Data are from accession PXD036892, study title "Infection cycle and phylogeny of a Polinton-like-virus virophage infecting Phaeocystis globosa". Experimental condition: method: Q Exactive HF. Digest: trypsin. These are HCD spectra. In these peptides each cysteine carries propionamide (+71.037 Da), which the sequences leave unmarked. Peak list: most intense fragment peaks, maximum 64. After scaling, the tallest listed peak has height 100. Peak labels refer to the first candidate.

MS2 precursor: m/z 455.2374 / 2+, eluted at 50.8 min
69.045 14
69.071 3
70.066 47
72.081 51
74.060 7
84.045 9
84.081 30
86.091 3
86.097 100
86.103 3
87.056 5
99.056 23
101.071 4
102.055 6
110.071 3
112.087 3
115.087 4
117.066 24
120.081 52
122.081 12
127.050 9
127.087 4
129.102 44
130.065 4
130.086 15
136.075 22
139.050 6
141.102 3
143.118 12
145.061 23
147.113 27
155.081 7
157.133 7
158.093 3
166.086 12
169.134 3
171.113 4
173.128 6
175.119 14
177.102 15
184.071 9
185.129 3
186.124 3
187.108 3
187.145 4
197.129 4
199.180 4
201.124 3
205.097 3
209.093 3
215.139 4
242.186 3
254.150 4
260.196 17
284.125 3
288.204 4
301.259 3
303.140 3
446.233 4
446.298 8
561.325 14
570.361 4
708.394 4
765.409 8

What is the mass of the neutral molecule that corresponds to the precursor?
The calculation (m/z − 1.00728) × 2 returns 908.460 Da.

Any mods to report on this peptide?
Negative.

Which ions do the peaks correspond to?
147.11 y1 +K; 260.20 y2 +L; 446.30 y4 +SV; 561.33 y5 +D; 708.39 y6 +F; 765.41 y7 +G; 145.06 b2 +GS; 129.10 y1-H2O; 130.09 y1-NH3; 242.19 y2-H2O; 215.14 y4-NH3(2+); 127.05 b2-H2O; 184.07 b3-H2O; 117.07 a2; 446.23 prec-H2O(2+); 177.10 internal GF-CO; 187.11 internal SV; 205.10 internal GF; 72.08 imm(V); 84.08 imm(K-NH3); 86.10 imm(L/I); 120.08 imm(F)

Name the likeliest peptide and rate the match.
GSGFDSVLK
Confidence: very high, 99%

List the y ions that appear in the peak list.
y1, y2, y4, y5, y6 and y7.